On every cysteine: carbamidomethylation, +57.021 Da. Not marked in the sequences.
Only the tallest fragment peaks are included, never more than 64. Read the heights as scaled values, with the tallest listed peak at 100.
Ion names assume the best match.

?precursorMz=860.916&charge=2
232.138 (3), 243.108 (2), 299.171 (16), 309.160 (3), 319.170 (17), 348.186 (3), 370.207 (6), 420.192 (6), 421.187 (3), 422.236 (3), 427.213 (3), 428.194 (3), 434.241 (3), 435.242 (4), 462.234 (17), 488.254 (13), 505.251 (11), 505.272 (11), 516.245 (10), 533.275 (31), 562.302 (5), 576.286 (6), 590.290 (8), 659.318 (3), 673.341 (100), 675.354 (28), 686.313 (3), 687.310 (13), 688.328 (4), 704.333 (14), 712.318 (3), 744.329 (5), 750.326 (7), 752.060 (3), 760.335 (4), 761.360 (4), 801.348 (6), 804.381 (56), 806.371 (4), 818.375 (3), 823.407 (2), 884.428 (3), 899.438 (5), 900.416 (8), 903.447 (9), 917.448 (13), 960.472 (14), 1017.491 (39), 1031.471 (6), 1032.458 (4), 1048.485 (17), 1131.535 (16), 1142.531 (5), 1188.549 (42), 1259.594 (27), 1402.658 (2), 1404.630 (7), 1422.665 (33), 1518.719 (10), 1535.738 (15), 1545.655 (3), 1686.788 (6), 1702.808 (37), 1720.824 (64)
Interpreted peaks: 673.341 y6 | 1720.824 prec | 804.381 y7 | 1188.549 y12 | 1017.491 y10 | 1422.665 y14 | 533.275 b5 | 1259.594 y13 | 1048.485 b11 | 462.234 b4 | 319.170 y3 | 299.171 b3 | 1131.535 y11 | 1535.738 y15 | 704.333 b7 | 960.472 y9 | 917.448 b10 | 687.310 b7-NH3 | 505.251 y4 | 1518.719 y15-NH3 | 516.245 b5-NH3 | 903.447 y8 | 590.290 b6 | 900.416 b10-NH3 | 1404.630 y14-H2O | 1031.471 b11-NH3 | 576.286 y5 | 801.348 b9-NH3 | 744.329 b8-NH3 | 899.438 b10-H2O | 761.360 b8 | 434.241 a4 | 818.375 b9 | 232.138 y2 | 823.407 y16-H2O^2 | 1402.658 b14 | 243.108 internal AGN
Possible identities:
* GQIYAGNGGVMPAWSGR - 0.99
Modified residues: none; Formula: C75H113N23O22S; Theoretical neutral mass: 1719.8151 Da; Explained intensity: 79%; Cleavages seen: 14 of 16; Protein match: Cbb3-type cytochrome c oxidase subunit (ccoP, A0A0H3C806); Position in protein: 252-268; Taxon: Caulobacter vibrioides

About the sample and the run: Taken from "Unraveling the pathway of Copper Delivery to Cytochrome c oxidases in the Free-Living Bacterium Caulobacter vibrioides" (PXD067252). The sample material stems from Caulobacter vibrioides NA1000. The sample: strain: NA1000; material: whole cells. Proteins were cut into peptides with trypsin. Mass spectrometer used: timsTOF Pro.